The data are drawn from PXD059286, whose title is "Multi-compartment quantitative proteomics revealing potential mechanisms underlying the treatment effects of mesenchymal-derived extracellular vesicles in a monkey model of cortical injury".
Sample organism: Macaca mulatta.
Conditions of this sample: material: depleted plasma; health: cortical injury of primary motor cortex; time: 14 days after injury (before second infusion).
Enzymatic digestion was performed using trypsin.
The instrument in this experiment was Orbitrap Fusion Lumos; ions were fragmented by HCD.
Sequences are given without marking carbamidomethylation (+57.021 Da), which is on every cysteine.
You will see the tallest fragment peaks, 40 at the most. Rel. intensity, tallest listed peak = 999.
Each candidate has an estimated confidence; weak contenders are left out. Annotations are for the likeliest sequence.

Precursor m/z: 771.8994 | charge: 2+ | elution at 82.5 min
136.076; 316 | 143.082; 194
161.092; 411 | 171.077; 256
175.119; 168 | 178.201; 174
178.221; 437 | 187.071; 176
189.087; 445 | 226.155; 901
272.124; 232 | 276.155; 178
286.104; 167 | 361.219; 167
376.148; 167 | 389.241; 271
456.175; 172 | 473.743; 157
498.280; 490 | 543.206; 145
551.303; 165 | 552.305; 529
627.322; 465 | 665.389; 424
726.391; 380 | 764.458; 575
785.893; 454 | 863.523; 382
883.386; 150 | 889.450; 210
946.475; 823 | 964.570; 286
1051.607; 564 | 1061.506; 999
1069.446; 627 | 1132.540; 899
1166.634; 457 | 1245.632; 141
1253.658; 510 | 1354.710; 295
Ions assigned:
ion	m/z
imm(Y)	136.076
a2	161.092
b2-H2O	171.077
b2	189.087
b3-H2O	272.124
y2	276.155
y3	389.241
y4	552.305
y5	665.389
y6	764.458
y7	863.523
y8	964.570
y9	1051.607
y10	1166.634
y11	1253.658
y12	1354.710
Shortlist: {"TSTSDSTVVLYLEK": "very high, 99%"}
Modified residues: none
Formula: C67H111N15O26
Calculated mass: 1541.7825 Da
Mass error: +1.2 ppm
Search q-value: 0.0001
Source protein: Complement C3 (LOC714514, A0A5F7ZKP5)
Protein positions: 1521-1534
Organism: Macaca mulatta
Observed mass: 1541.784 Da
Order not fixed by the main ion series: T1-S2, E13-K14